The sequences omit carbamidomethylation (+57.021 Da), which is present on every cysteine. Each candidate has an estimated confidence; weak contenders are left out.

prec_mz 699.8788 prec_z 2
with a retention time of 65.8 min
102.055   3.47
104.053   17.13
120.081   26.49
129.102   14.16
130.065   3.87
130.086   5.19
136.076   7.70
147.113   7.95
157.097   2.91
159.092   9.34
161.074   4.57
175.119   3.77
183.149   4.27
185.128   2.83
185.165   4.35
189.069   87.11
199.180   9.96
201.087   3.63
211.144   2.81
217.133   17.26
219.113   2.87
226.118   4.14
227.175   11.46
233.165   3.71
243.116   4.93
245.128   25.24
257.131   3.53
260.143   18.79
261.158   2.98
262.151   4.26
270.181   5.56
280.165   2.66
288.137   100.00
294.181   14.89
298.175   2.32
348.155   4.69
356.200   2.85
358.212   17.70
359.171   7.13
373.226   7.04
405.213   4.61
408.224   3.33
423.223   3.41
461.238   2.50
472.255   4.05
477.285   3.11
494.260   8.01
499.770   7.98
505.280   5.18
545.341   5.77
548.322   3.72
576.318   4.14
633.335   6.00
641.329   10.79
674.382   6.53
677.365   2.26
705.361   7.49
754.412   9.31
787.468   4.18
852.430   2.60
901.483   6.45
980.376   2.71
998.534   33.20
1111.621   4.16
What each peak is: 147.113 is y(1) +K; 294.181 is y(2) +F; 423.223 is y(3) +E; 494.260 is y(4) +A; 641.329 is y(5) +F; 754.412 is y(6) +L; 901.483 is y(7) +F; 998.534 is y(8) +P; 499.770 is y(8)^2; 1111.621 is y(9) +L; 189.069 is b(2) +MG; 288.137 is b(3) +V; 129.102 is y(1)-18; 130.086 is y(1)-17; 405.213 is y(3)-18; 161.074 is a(2); 260.143 is a(3); 157.097 is internal-GV; 183.149 is internal-LP-28; 201.087 is internal-AE; 211.144 is internal-LP; 217.133 is internal-PF-28; 219.113 is internal-FA; 233.165 is internal-FL-28; 245.128 is internal-PF; 261.158 is internal-FL; 270.181 is internal-GVL; 348.155 is internal-FAE; 358.212 is internal-LPF; 461.238 is internal-LFAE; 505.280 is internal-PFLF; 576.318 is internal-PFLFA; 705.361 is internal-PFLFAE; 102.055 is imm E; 104.053 is imm M; 120.081 is imm F
Possible sequences: {"MGVLPFLFAEFK": 0.99}
Modifications: none | Formula: C70H103N13O15S | Calculated mass: 1397.7417 Da | Error: +0.9 ppm | Cleavages seen: 10 of 11 | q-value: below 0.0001 | Neutral mass: 1397.743 Da | Residues whose order the peaks leave open: M1-G2

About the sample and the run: In terms of species, the sample is from Aliivibrio salmonicida LFI1238. Sample details: strain: LFI1238; medium: minimal medium with 1% beta-chitin as sole carbon source; time: mid-exponential phase. The peptides come from proteins digested with trypsin. The instrument was Q Exactive, and the fragmentation method was HCD.